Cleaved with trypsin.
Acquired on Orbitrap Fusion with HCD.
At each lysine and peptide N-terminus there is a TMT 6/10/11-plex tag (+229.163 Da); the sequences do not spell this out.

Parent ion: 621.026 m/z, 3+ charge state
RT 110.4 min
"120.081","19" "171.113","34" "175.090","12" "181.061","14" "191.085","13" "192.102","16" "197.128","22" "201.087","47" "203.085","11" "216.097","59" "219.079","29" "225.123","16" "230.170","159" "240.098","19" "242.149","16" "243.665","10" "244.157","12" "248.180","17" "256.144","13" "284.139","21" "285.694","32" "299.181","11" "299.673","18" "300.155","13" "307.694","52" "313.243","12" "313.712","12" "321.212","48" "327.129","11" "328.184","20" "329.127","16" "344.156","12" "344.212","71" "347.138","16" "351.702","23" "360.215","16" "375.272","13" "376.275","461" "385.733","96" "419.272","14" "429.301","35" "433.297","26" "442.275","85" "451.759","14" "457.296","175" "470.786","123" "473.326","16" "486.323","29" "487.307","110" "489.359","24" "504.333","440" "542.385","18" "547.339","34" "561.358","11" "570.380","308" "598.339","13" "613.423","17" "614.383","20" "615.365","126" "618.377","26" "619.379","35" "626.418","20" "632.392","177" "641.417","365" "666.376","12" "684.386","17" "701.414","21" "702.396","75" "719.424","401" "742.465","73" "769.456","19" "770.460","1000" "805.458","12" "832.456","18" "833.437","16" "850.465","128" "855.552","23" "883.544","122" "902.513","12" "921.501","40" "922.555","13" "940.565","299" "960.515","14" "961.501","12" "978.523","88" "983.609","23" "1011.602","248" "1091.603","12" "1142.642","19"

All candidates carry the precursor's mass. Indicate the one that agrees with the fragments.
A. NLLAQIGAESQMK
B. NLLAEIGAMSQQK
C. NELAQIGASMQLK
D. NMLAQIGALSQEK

B
A count of matched b and y ions gives 5 for A, 18 for B, 3 for C and 2 for D.

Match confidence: confident, 99%
Interpreted peaks: b5 at 770.460; y1 at 376.275; y2 at 504.333; y4 at 719.424; b4 at 641.417; b3 at 570.380; b7 at 940.565; b8 at 1011.602; y3 at 632.392; b2 at 457.296; tag ion at 230.170; y5 at 850.465; y3-NH3 at 615.365; b6 at 883.544; y2-NH3 at 487.307; y7 at 978.523; y4-NH3 at 702.396; a5 at 742.465; b1 at 344.212; int. SQ at 216.097; int. AE at 201.087; y6 at 921.501; a2 at 429.301; int. IG at 171.113; int. MS at 219.079; y2-H2O at 486.323; y4-NH3++ at 351.702; a8 at 983.609; a6 at 855.552; y4-H2O at 701.414; y3-H2O at 614.383; b9 at 1142.642; a3 at 542.385; y5-H2O at 832.456; a4 at 613.423; int. MSQ-H2O at 329.127; int. IGA at 242.149; y4++ at 360.215; int. MSQ at 347.138; y5-NH3 at 833.437; y7-H2O at 960.515; b7-H2O at 922.555; int. MS-CO at 191.085; int. EIG at 300.155; y8 at 1091.603; y2-NH3++ at 244.157; int. AM-CO at 175.090; int. SQQ at 344.156; y7-NH3 at 961.501; int. AM at 203.085